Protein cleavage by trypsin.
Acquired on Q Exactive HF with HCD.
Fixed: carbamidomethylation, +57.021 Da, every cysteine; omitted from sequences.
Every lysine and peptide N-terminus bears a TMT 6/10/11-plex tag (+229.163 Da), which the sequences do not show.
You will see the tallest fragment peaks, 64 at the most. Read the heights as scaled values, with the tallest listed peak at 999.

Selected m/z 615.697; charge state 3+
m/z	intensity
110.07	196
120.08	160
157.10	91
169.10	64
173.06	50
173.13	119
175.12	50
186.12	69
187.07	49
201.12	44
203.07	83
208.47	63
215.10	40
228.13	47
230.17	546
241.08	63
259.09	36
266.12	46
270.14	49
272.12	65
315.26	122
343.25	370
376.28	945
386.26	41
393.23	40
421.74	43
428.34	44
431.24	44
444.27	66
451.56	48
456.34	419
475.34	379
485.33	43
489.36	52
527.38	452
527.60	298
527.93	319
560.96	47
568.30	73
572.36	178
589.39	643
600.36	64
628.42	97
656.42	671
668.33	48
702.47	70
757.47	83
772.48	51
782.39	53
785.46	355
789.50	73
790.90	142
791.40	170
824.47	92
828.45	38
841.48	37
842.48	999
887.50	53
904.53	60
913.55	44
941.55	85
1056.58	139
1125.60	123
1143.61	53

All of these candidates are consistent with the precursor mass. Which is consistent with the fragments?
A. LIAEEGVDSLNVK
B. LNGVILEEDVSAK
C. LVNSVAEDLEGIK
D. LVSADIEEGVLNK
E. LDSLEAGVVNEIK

Best fit: A

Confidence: confident
Fragment assignments:
| m/z | ion |
|---|---|
| 157.10 | internal GV |
| 173.13 | internal SL-CO |
| 187.07 | internal EG |
| 201.12 | internal SL |
| 203.07 | internal DS |
| 215.10 | internal VD |
| 228.13 | internal LN |
| 230.17 | whole tag |
| 241.08 | internal EE-H2O |
| 259.09 | internal EE |
| 272.12 | internal GVD |
| 315.26 | a1 |
| 343.25 | b1 |
| 376.28 | y1 |
| 428.34 | a2 |
| 456.34 | b2 |
| 475.34 | y2 |
| 527.38 | b3 |
| 572.36 | y3-NH3 |
| 589.39 | y3 |
| 628.42 | a4 |
| 656.42 | b4 |
| 702.47 | y4 |
| 757.47 | a5 |
| 772.48 | y5-NH3 |
| 785.46 | b5 |
| 789.50 | y5 |
| 824.47 | b6-H2O |
| 842.48 | b6 |
| 887.50 | y6-NH3 |
| 904.53 | y6 |
| 913.55 | a7 |
| 941.55 | b7 |
| 1056.58 | b8 |
| 1125.60 | b9-H2O |
| 1143.61 | b9 |